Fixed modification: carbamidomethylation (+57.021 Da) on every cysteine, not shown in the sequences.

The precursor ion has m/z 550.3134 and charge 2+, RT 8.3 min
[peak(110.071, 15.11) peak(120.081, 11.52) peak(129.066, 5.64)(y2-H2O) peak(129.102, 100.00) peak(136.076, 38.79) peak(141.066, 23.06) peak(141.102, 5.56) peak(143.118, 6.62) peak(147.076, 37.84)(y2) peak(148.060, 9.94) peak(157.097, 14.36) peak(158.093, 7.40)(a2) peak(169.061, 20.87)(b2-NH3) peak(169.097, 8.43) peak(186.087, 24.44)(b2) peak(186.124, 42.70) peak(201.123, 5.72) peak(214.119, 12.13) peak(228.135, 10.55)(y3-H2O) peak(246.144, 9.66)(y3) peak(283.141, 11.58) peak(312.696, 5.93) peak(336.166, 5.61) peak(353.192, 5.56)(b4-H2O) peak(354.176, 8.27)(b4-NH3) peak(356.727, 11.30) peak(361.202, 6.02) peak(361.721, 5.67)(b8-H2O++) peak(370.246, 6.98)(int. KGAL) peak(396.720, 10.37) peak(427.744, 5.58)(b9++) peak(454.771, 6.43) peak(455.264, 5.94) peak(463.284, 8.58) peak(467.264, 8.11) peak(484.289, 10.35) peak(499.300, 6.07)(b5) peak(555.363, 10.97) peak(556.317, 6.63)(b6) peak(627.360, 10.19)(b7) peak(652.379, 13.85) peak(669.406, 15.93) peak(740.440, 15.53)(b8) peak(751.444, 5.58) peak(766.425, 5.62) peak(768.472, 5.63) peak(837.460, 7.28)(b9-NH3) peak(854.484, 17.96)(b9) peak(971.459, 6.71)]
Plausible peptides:
- ANGKKGALNVGA | 99%
Theoretical neutral mass: 1098.6146 Da | Error: -2.1 ppm | Share of listed intensity explained: 32% | Neutral mass: 1098.612 Da

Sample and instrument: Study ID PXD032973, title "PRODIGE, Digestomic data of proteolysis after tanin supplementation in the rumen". Source organism: Medicago x varia. These peptides were analyzed without prior protease digestion.